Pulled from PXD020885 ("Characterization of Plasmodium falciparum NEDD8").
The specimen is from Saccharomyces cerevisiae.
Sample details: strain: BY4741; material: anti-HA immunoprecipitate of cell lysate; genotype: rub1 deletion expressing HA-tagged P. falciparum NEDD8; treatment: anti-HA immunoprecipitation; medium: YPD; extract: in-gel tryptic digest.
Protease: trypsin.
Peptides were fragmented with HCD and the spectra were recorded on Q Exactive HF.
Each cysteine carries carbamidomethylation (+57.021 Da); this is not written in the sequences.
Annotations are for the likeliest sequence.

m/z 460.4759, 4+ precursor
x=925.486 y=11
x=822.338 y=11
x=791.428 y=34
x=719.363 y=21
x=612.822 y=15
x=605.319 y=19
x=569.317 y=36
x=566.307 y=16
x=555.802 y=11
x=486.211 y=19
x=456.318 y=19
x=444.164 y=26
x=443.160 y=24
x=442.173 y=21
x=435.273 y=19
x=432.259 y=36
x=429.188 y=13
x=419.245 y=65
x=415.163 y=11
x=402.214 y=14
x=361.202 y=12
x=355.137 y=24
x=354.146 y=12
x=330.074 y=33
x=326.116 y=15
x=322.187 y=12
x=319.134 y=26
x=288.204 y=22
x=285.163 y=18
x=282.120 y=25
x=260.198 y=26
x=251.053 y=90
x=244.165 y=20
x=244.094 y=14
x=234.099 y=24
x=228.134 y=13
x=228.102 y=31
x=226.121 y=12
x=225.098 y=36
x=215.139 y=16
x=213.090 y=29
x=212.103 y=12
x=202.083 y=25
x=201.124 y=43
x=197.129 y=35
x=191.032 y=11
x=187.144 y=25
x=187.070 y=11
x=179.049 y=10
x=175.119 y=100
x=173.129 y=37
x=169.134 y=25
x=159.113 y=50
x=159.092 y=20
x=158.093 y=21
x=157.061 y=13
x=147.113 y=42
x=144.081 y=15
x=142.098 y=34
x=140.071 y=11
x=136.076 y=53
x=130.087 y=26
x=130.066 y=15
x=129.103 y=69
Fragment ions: 136.076 imm Y; 158.093 y1-NH3; 175.119 y1; 225.098 b2; 282.120 b3; 288.204 y2; 429.188 b4; 435.273 y3; 486.211 b5; 555.802 y8^2; 566.307 y4; 612.822 y9^2; 791.428 y6
Best match: HSGFGENYRPQMFIR (0.99)
PTMs: none
Calculated mass: 1837.8682 Da
Matched intensity: 23%
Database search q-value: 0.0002
Source protein: Elongation factor Tu, mitochondrial (TUF1, P02992)
Residues: 359-373
Organism: Saccharomyces cerevisiae